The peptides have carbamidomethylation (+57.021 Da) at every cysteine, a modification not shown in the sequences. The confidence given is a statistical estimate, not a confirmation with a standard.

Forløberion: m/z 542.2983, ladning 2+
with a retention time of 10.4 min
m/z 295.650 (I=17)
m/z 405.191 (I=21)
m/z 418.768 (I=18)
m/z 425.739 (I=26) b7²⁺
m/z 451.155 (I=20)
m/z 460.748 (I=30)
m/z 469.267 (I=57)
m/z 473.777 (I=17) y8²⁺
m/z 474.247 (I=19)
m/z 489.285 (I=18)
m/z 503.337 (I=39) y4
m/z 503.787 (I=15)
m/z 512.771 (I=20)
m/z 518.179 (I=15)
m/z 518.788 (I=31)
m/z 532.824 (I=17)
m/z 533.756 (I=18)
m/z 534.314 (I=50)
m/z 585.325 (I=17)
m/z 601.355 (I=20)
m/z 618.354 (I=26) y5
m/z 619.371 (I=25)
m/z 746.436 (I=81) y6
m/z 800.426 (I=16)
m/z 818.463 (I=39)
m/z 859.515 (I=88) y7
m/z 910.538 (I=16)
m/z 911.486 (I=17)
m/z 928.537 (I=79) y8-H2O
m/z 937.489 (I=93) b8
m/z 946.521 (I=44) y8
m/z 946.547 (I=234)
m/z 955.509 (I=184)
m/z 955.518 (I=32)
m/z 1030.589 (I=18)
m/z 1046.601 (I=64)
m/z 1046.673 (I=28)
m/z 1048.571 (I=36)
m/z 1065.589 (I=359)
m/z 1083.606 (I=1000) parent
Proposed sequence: HSLQDRLSK
Est. probability: 0.90
Alternative assignments: n/a
Mass error: -1.1 ppm; Backbone bonds with an ion: 7 of 8; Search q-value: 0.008; Order not shown by the fragments: R6-L7

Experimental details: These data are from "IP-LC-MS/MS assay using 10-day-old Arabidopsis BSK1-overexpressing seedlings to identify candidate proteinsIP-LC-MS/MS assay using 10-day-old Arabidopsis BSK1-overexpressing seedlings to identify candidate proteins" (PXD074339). Sample origin: Arabidopsis thaliana. The sample was digested using trypsin. Spectra were acquired by CID fragmentation; the instrument was timsTOF Pro.